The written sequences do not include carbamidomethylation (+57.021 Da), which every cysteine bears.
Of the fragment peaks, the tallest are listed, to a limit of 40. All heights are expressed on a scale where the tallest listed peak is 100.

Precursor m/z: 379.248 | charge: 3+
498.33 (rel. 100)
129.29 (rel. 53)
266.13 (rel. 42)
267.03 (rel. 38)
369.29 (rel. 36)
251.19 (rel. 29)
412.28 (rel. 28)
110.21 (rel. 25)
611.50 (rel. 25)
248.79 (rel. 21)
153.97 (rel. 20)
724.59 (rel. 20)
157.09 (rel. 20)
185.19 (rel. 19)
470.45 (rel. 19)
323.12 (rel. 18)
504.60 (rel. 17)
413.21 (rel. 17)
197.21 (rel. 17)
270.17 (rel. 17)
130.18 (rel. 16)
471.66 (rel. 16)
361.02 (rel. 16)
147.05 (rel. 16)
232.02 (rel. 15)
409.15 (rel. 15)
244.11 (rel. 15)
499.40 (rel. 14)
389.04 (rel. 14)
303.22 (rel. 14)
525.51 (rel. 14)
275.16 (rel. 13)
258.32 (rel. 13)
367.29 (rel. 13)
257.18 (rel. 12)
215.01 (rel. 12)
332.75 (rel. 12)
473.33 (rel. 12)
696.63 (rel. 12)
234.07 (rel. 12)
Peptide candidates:
1) RIVEILHKK	99%
Modified residues: none
Formula: C52H94N16O12
Identified fragments:
147.05	y1+
275.16	y2+
412.28	y3+
525.51	y4+
270.17	b2+
369.29	b3+
185.19	b3++
498.33	b4+
611.50	b5+
724.59	b6+
257.18	y2-H2O+
110.21	H immonium
499.40	b4+ M+1

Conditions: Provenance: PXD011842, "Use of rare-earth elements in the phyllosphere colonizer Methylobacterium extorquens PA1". The sample comes from Methylorubrum extorquens PA1. Recorded for this sample: strain: PA1; material: bacterial cells; setting: in planta (Arabidopsis thaliana phyllosphere). The protease used was trypsin. MS2 spectra: HCD, acquired on Orbitrap Fusion. MS2 resolution: low (0.5 m/z tolerance).